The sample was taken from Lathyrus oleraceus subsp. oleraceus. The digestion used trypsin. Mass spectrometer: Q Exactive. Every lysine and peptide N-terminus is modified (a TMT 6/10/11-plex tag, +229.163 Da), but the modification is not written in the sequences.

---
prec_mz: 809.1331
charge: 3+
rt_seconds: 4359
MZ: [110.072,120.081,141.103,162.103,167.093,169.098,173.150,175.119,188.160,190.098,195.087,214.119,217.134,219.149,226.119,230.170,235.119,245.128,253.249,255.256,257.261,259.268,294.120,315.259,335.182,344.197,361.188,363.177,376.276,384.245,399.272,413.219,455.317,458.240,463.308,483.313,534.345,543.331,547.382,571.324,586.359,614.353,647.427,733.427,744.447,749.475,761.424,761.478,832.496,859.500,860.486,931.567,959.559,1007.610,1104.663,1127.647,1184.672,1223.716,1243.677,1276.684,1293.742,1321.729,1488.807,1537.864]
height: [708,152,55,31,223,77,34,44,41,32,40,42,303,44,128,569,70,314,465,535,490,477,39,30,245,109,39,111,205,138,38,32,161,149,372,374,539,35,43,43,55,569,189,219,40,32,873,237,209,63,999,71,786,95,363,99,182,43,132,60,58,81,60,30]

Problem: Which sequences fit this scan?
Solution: PGVMFVVPAGHPFVNIASK 99%

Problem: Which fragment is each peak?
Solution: 110.072 imm H, 120.081 imm F, 141.103 internal-PA-CO, 167.093 internal-GH-CO, 169.098 internal-PA, 195.087 internal-GH, 214.119 internal-VN, 217.134 internal-PF-CO, 226.119 internal-PAG, 230.170 tag ion, 235.119 internal-HP, 245.128 internal-PF, 344.197 internal-PFV, 361.188 internal-FVN, 363.177 internal-PAGH, 376.276 y1, 384.245 b2, 455.317 a3, 458.240 internal-PFVN, 463.308 y2, 483.313 b3, 534.345 y3, 571.324 internal-PFVNI, 586.359 a4, 614.353 b4, 647.427 y4, 733.427 a5, 744.447 y5-NH3, 761.424 b5, 761.478 y5, 832.496 a6, 860.486 b6, 931.567 a7, 959.559 b7, 1007.610 y7, 1104.663 y8, 1127.647 b9, 1184.672 b10, 1223.716 y9-H2O, 1293.742 a11, 1321.729 b11

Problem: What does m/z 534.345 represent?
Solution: It is y3 at m/z 534.345: the last 3 residues (ASK), charge 1+.

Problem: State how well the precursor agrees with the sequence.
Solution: theoretical_mz=809.1325; error=+0.7 ppm.